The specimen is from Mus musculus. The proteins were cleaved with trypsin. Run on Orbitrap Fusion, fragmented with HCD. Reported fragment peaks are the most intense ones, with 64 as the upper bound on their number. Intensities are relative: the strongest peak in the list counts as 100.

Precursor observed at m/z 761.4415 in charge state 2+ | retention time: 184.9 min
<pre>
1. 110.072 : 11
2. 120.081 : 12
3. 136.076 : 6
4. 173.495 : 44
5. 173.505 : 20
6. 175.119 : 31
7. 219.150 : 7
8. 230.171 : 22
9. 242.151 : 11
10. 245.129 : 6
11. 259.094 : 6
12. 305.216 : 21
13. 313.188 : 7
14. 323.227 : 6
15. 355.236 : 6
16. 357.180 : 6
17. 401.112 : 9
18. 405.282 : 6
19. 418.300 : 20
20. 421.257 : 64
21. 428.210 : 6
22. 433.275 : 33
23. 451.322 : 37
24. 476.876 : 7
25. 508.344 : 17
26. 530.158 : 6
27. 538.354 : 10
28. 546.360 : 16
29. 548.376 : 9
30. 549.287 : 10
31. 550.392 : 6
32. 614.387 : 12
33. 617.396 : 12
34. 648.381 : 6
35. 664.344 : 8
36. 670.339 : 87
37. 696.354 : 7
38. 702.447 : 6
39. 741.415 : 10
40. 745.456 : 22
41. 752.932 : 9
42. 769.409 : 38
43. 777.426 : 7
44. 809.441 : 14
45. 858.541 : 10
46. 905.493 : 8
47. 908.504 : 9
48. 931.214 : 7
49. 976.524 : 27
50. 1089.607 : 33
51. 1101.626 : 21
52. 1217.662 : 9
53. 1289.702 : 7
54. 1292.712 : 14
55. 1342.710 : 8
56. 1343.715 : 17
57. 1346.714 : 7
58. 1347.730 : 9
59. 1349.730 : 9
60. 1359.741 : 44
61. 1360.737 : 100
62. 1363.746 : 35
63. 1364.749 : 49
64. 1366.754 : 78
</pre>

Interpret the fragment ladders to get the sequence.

Charge 2+ and m/z 761.4415 put the neutral mass of the precursor at 1520.868 Da.

y ladder, starting at 19.018 for water plus a proton, read from the C-terminus:
y1 175.119: +156.101 = R
y3 421.257: +246.138 = possibly F + V (order not shown)
y5 664.344: +243.087 = possibly D + Q, or E + N, or G + W (order not shown)
y6 777.426: +113.082 = L/I
y7 905.493: +128.067 = Q
y8 976.524: +71.031 = A
y9 1089.607: +113.083 = L/I
Delta (MH+ - last y): 432.27 = Q with the terminal +304.21

b ladder, read from the N-terminal end, beginning with a proton (1.007):
b1 433.275: +432.268 = Q with the terminal +304.21
b2 546.360: +113.085 = L/I
b3 617.396: +71.036 = A
b4 745.456: +128.060 = Q
b5 858.541: +113.085 = L/I
b7 1101.626: +243.085 = possibly D + Q, or E + N, or G + W (order not shown)
Beyond the last b ion, up to the whole peptide (MH+, less water): 402.24 = a gap, not read here

Combined: [+304.2071]-QLAQL<gap 243.085><gap 246.138>R. These steps give only the mass of each gap. Leu and Ile weigh the same, so both are written L.

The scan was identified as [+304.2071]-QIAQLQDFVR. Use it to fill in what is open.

243.085: QD, 243.086 by calculation
246.138: FV, 246.137 by calculation
The whole peptide comes to 1520.864 Da, against 1520.868 measured.

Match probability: 99%
Peak labels:
120.081,F immonium
175.119,y1+
305.216,intact tag
313.188,internal IAQ
357.180,internal LQD
405.282,a1+
421.257,y3+
433.275,b1+
546.360,b2+
617.396,b3+
664.344,y5+
745.456,b4+
752.932,parent-NH3++
777.426,y6+
858.541,b5+
905.493,y7+
976.524,y8+
1089.607,y9+
1101.626,b7+